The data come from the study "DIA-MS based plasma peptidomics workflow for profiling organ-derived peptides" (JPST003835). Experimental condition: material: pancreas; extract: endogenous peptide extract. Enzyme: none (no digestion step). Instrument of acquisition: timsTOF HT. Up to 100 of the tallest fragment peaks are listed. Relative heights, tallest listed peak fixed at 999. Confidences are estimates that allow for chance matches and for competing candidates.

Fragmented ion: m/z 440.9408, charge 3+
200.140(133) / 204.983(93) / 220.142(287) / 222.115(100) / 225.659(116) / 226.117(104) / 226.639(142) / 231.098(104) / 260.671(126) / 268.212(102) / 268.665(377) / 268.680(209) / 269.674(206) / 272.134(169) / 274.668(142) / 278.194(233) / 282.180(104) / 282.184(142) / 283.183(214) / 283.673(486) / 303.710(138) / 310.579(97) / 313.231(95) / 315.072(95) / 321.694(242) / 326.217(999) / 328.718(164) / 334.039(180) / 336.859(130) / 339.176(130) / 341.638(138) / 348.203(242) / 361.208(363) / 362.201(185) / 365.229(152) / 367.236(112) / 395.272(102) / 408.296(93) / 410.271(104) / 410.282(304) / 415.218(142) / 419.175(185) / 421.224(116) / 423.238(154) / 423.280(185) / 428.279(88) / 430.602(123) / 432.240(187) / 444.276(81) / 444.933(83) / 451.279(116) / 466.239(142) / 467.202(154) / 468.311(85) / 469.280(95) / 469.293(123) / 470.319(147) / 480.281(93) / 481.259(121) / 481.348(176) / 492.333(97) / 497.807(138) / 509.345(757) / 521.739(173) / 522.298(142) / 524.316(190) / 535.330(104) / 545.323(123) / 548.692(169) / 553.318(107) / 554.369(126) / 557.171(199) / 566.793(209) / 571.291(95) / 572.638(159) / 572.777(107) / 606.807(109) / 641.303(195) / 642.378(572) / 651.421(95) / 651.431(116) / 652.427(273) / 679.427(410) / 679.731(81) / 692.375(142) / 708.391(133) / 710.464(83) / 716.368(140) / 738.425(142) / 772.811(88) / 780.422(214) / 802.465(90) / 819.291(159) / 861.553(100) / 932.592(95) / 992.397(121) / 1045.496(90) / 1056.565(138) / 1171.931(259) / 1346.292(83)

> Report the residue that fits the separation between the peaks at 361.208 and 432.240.
The gap is 71.032, which matches alanine (A), residue mass 71.037.

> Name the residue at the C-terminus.
Aspartate, symbol D.

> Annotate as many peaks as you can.
361.208 y3 +KVD, 432.240 y4 +A, 545.323 y5 +L, 642.378 y6 +P, 321.694 y6^2+, 469.293 b4, 283.673 b5^2+ +P, 679.427 b6 +I, 415.218 y4-17, 738.425 y7-17, 451.279 b4-18, 226.639 b4-17^2+, 274.668 b5-18^2+, 651.431 a6

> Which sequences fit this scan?
* KRSPPIPLAKVD | 0.99

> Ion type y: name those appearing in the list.
y3, y4, y5 and y6.